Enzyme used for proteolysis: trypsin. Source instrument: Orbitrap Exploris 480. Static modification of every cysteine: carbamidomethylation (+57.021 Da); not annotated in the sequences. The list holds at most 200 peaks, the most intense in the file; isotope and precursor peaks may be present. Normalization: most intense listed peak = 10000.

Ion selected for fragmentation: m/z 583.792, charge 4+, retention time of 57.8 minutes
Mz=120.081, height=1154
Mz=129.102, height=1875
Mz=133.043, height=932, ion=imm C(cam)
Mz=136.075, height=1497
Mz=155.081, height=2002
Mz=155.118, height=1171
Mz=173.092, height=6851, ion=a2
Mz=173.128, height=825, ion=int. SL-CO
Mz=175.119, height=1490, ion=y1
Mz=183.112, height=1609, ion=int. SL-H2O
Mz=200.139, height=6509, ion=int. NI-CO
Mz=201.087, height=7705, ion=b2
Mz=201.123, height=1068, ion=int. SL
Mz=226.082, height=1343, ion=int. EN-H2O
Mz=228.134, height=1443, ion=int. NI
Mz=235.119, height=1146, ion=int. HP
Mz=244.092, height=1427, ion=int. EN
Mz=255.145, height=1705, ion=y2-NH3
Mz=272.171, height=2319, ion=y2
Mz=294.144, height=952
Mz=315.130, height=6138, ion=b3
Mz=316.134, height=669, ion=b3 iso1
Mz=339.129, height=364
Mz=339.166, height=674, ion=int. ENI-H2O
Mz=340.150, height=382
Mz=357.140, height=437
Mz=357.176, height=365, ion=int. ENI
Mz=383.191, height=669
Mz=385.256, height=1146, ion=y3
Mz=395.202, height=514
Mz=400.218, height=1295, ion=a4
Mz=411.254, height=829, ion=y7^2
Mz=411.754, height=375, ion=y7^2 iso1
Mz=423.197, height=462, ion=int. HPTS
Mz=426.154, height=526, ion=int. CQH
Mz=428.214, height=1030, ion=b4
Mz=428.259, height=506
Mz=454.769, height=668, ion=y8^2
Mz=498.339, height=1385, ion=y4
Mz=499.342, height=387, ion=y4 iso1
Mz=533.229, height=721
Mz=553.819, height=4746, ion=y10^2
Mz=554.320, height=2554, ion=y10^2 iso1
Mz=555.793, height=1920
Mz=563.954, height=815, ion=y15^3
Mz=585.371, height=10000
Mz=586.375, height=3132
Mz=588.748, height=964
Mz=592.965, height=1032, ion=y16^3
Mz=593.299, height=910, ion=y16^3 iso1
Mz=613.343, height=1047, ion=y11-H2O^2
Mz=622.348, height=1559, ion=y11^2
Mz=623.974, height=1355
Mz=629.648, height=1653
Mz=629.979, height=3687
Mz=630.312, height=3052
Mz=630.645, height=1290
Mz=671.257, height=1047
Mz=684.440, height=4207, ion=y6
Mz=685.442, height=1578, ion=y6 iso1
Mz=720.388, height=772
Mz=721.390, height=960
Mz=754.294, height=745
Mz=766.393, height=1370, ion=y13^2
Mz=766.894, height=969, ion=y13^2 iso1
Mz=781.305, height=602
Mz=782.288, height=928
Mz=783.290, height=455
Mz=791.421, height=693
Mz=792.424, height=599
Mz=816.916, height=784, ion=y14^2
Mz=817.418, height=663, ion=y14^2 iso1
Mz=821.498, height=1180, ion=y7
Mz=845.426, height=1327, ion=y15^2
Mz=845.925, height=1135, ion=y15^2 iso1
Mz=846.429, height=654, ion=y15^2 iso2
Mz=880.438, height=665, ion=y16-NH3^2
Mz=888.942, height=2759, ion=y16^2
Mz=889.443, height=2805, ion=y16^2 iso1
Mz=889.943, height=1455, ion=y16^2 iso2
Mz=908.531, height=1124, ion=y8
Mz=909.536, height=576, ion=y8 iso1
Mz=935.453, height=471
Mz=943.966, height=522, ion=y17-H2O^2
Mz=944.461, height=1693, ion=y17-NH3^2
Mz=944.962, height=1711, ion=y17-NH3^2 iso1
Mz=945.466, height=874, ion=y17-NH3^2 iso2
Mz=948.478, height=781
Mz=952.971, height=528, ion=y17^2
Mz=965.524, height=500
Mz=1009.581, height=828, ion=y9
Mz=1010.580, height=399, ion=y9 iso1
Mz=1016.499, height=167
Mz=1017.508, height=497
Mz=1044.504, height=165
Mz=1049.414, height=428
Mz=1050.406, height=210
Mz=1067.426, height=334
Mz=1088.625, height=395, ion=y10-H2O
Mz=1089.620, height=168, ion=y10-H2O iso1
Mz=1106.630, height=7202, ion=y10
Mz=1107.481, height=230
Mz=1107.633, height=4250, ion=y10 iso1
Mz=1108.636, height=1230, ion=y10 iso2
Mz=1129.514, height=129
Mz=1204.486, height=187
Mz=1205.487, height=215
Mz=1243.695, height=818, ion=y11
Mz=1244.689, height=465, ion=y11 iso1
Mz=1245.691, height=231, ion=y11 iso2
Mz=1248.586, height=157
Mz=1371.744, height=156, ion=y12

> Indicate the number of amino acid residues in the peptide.
Peptide length = 21 residues.

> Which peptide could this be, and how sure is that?
AENIQSGTCQHPTSHVSLLPR
P(correct): 99%

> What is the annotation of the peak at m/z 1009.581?
m/z 1009.581, ion y9, the last 9 residues (TSHVSLLPR), charge 1+.